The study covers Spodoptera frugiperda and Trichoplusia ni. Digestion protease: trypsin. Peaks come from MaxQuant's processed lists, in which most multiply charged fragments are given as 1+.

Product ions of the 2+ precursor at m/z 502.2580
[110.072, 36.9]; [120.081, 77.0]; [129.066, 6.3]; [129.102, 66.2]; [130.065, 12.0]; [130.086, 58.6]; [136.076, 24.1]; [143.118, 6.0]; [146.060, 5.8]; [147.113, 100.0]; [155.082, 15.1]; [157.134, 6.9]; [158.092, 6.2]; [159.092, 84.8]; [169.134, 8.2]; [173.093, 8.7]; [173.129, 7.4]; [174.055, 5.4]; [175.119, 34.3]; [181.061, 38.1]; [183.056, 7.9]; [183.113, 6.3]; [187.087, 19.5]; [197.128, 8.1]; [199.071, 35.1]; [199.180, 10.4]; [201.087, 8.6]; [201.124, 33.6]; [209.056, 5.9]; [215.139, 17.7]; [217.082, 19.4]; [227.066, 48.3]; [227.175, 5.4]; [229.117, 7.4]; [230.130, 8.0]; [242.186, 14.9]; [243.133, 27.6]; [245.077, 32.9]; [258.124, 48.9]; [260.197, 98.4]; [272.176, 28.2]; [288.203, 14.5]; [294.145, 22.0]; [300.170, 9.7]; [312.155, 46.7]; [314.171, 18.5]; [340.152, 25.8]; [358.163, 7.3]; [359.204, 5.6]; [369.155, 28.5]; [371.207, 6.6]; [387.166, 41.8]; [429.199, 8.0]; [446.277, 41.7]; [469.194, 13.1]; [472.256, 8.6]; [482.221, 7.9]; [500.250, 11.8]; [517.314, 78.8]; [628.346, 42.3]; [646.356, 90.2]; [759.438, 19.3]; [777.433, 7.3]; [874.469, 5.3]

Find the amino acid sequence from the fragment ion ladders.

A neutral mass of 1002.501 Da follows from the precursor at m/z 502.2580 with charge 2+.

Beginning at water plus a proton (19.018), read the y ions from the C-terminus:
y1 147.113: +128.095 = K
y2 260.197: +113.084 = L/I
y3 446.277: +186.080 = W
y4 517.314: +71.037 = A
y5 646.356: +129.042 = E
y6 759.438: +113.082 = L/I
y7 874.469: +115.031 = D
Remaining mass between the last y ion and MH+: 129.04 = E

Beginning at a proton (1.007), read the b ions from the N-terminus:
b2 245.077: +244.070 = possibly D + E, or M(+15.99) + P (order not shown)
b3 358.163: +113.086 = L/I

The matching peptide is EDIEAWLK; 1002.502 Da is its calculated mass. The mass differences alone cannot distinguish L from I.

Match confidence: secure
Identified fragments:
m/z 129.10: y1-H2O
m/z 130.09: y1-NH3
m/z 147.11: y1
m/z 159.09: immonium W
m/z 173.09: int(EA-CO)
m/z 201.09: int(EA)
m/z 201.12: int(DI-CO)
m/z 215.14: int(IE-CO)
m/z 217.08: a2
m/z 227.07: b2-H2O
m/z 229.12: int(DI)
m/z 230.13: int(AW-CO)
m/z 242.19: y2-H2O
m/z 243.13: int(IE)
m/z 245.08: b2
m/z 258.12: int(AW)
m/z 260.20: y2
m/z 272.18: int(WL-CO)
m/z 300.17: int(WL)
m/z 314.17: int(IEA)
m/z 340.15: b3-H2O
m/z 358.16: b3
m/z 369.16: int(EAW-H2O)
m/z 371.21: int(AWL)
m/z 387.17: int(EAW)
m/z 429.20: int(DIEA)
m/z 446.28: y3
m/z 469.19: b4-H2O
m/z 500.25: int(IEAW)
m/z 517.31: y4
m/z 628.35: y5-H2O
m/z 646.36: y5
m/z 759.44: y6
m/z 874.47: y7